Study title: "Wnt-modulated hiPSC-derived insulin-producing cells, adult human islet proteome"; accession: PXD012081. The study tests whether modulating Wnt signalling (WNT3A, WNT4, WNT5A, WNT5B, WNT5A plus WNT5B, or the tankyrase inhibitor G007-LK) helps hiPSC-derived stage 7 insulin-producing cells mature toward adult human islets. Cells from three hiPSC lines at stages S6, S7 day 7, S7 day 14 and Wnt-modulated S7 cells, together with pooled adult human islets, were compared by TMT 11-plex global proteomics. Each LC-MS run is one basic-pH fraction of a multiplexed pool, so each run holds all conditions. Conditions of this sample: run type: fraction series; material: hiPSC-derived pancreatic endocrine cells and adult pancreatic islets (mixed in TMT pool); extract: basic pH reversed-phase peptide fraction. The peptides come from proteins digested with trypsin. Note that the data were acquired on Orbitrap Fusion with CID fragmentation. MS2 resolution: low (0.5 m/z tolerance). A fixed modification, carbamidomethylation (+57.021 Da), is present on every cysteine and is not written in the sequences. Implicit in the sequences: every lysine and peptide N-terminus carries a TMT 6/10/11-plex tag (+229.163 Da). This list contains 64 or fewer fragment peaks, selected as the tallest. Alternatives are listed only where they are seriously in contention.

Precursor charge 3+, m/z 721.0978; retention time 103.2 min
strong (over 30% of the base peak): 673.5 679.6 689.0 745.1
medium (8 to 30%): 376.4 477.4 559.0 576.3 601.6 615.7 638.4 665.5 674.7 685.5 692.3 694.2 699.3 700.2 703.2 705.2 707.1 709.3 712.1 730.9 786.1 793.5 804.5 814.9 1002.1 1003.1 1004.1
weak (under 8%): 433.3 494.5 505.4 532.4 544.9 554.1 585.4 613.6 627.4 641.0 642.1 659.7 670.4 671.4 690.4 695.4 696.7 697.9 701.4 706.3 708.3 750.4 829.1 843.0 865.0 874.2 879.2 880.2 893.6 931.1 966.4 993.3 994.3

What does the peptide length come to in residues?
Residue count: 13.

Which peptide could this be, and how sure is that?
ALSKEELQMPVTK
Estimated probability: 0.99

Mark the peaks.
376.4 y(1); 477.4 y(2); 559.0 b(6)(2+); 576.3 y(3); 615.7 b(7)(2+); 673.5 y(4); 674.7 y(4) iso1; 679.6 b(8)(2+); 745.1 b(9)(2+); 793.5 b(10)(2+); 804.5 y(5); 843.0 b(11)(2+); 893.6 b(12)(2+); 931.1 y(12)(2+)